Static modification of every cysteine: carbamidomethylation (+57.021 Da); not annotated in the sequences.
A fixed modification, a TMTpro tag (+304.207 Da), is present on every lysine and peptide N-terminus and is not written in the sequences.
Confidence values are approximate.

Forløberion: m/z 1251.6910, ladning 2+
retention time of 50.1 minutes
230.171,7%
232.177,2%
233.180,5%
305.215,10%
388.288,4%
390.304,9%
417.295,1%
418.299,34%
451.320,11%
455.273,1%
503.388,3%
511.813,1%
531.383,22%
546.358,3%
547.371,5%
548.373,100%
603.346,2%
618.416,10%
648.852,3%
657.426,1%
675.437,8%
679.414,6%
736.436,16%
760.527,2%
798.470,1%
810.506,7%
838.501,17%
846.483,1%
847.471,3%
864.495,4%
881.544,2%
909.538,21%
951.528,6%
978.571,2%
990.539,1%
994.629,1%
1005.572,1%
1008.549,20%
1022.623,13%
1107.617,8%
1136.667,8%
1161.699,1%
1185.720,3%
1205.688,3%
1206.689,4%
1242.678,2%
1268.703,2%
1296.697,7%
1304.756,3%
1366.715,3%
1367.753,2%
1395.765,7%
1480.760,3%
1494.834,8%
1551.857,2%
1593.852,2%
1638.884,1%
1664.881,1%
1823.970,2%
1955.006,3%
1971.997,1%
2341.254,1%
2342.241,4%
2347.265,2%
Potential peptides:
- LISGYALNCVVGSQGMPK | secure, 99%
Chemical formula: C98[13C]14H186N24[15N]4O31S2
Monoisotopic mass: 2501.3631 Da
Precursor error: +1.7 ppm
Share of listed intensity explained: 86%
Backbone bonds with an ion: 17 of 17
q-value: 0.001
Protein: T-complex protein 1 subunit alpha (TCP1, P17987)
Position in protein: 210-227
Organism: Homo sapiens
What each peak is: whole tag 305.22, a1 390.30, b1 418.30, y1 451.32, a2 503.39, b2 531.38, y2 548.37, b3 618.42, b4-H2O 657.43, b4 675.44, y3 679.41, y4 736.44, a5 810.51, b5 838.50, y5-NH3 847.47, y5 864.50, a6 881.54, b6 909.54, y6 951.53, y7-H2O 990.54, a7 994.63, y7 1008.55, b7 1022.62, y8 1107.62, b8 1136.67, y9 1206.69, p-H2O++ 1242.68, a9 1268.70, b9 1296.70, y10 1366.72, b10 1395.77, y11 1480.76, b11 1494.83, b12 1551.86, y12 1593.85, b13 1638.88, y13 1664.88, b15 1823.97, b16 1955.01, y16 1972.00

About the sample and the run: organism=Homo sapiens. Enzyme used for proteolysis: trypsin. Instrument used: Q Exactive HF. Fragmentation used: HCD.